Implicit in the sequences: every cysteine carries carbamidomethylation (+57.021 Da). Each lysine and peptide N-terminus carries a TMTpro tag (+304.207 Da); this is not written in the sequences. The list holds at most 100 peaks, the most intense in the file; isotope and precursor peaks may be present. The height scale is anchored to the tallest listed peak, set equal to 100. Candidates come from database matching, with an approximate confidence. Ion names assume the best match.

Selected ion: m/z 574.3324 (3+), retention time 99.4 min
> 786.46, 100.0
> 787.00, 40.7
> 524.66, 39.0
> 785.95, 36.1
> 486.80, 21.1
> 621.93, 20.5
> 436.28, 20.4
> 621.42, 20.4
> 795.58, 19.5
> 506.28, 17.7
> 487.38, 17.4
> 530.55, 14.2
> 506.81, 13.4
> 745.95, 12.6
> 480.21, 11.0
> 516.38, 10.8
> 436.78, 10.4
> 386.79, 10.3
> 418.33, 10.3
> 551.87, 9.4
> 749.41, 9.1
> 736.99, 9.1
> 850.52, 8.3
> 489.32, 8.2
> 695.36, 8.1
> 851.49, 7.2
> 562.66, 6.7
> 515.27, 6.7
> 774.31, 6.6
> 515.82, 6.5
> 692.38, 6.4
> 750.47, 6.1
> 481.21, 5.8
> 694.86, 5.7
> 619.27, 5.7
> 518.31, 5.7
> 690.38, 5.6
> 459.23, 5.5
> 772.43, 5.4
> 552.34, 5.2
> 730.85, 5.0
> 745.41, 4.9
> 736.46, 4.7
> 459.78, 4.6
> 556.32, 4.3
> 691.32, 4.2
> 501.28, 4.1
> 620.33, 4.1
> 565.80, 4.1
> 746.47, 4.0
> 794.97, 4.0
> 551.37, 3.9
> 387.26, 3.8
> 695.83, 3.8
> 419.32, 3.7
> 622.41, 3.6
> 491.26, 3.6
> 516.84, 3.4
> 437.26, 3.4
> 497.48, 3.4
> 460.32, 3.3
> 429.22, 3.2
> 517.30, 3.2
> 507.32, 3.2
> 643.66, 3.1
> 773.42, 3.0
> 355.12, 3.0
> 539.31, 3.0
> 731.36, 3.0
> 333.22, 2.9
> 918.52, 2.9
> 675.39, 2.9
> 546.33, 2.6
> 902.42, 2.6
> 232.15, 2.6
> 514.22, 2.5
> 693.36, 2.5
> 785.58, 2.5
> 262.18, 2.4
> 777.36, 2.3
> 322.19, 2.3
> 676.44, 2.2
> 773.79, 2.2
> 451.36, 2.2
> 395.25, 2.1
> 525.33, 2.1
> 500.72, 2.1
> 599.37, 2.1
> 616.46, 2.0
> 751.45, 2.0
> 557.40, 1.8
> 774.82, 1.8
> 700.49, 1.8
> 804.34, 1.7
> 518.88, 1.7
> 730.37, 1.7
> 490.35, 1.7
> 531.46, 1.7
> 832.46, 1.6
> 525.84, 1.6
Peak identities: 232.15 y2, 333.22 y3, 386.79 b4(2+), 418.33 b1, 419.32 b1 M+1, 436.28 b5(2+), 480.21 y4, 486.80 b6(2+), 506.28 b7-H2O(2+), 621.42 b9(2+), 692.38 y6, 693.36 y6 M+1, 695.36 b10(2+), 749.41 y7, 772.43 b4, 773.42 b4 M+1, 785.95 b12-H2O(2+), 850.52 y8
First choice: IPQEVTGLVFTVN (confidence 0.90)
Mods: only the fixed ones | Chemical formula: C73[13C]7H130N16[15N]2O23 | Mass error: +1.3 ppm | Explained intensity: 26% | Bond coverage: 8 of 12 | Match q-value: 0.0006 | Protein match: Tellurium resistance protein TerD (KY5_1814, A0A291Q5E9) | Species: Streptomyces formicae | Observed mass: 1719.975 Da | Peptide ends: one end was not made by the enzyme | Order not shown by the fragments: P2-E4, L8-V9, V12-N13

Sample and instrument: Sample organism: Streptomyces formicae. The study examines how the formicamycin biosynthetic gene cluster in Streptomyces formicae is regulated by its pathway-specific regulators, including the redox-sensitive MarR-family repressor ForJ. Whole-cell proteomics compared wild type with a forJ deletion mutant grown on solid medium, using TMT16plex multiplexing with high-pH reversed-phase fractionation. For digestion, trypsin was used. The mass spectrometer used was Orbitrap Eclipse, with CID as the fragmentation method. Fragments were measured at unit resolution, so match them within 0.5 m/z.